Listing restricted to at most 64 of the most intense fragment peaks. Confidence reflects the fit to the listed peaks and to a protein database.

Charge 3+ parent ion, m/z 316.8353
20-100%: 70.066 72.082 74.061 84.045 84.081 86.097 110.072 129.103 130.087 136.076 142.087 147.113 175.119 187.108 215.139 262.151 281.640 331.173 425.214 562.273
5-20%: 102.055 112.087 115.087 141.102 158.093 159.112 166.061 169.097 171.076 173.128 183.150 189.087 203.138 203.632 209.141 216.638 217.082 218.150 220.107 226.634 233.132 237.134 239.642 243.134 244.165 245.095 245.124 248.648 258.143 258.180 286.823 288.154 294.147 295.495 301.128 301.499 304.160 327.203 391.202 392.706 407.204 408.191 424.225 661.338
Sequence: TK[Carboxymethyl]VHYSR
Certainty: 75%
Peak assignments: 72.082 = V immonium, 74.061 = a1, 110.072 = H immonium, 112.087 = R-NH3 immonium, 136.076 = Y immonium, 158.093 = y1-NH3, 175.119 = y1, 209.141 = int. VH-CO, 237.134 = int. VH, 245.124 = y2-NH3, 262.151 = y2, 281.640 = y4++, 288.154 = b2, 301.128 = int. HY, 331.173 = y5++, 407.204 = y3-H2O, 408.191 = y3-NH3, 424.225 = y6++, 425.214 = y3, 562.273 = y4, 661.338 = y5

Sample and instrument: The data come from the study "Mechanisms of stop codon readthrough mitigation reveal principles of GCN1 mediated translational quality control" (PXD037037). The study covers Caenorhabditis elegans and Homo sapiens. The peptides come from proteins digested with trypsin. Instrument: Q Exactive HF; fragmentation: HCD.